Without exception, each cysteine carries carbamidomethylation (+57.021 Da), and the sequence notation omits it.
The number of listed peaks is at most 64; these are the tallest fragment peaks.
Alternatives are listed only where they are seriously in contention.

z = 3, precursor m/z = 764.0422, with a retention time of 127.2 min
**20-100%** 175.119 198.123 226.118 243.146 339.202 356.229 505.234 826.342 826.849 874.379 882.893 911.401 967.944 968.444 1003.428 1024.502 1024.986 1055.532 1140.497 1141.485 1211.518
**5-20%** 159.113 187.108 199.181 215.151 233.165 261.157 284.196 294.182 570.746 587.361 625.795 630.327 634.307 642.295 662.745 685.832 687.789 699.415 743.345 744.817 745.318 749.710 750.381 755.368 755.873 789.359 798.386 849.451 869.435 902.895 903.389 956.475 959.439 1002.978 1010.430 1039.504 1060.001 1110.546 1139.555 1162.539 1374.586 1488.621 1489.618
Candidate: (+43.01)-KAIIGLYNYAHEMTHGASDR
Assignment confidence: 99%
Other candidates: nothing close
Modified residues: carbamylation on the N-terminus; Elemental formula: C99H152N30O31S; Monoisotopic mass: 2289.0960 Da; Share of listed intensity explained: 67%; Bonds covered: 16 of 19; Neutral mass: 2289.105 Da; Order taken from the database: G16-D19
Ions assigned:
  911.40 y16^2
  968.44 y17^2 isotope
  967.94 y17^2
  339.20 b3-17
  356.23 b3
  826.85 y14^2 isotope
  1140.50 y10
  226.12 b2-17
  1024.50 y18^2
  175.12 y1
  1003.43 y9
  826.34 y14^2
  1211.52 y11
  505.23 y5
  243.15 b2
  882.89 y15^2
  874.38 y8
  743.35 y7
  1374.59 y12
  1060.00 y19^2
  745.32 y13^2 isotope
  642.30 y6
  744.82 y13^2
  687.79 y12^2
  959.44 y17-17^2
  902.90 y16-17^2
  570.75 y10^2
  1489.62 y13 isotope
  284.20 int(IIG)
  215.15 a2
  1488.62 y13

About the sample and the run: The sample originates from Homo sapiens. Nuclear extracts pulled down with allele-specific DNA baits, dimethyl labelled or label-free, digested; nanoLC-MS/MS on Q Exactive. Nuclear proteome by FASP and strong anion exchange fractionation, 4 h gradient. Recorded for this sample: strain: LoVo. The peptides come from proteins digested with trypsin. The method of fragmentation was HCD.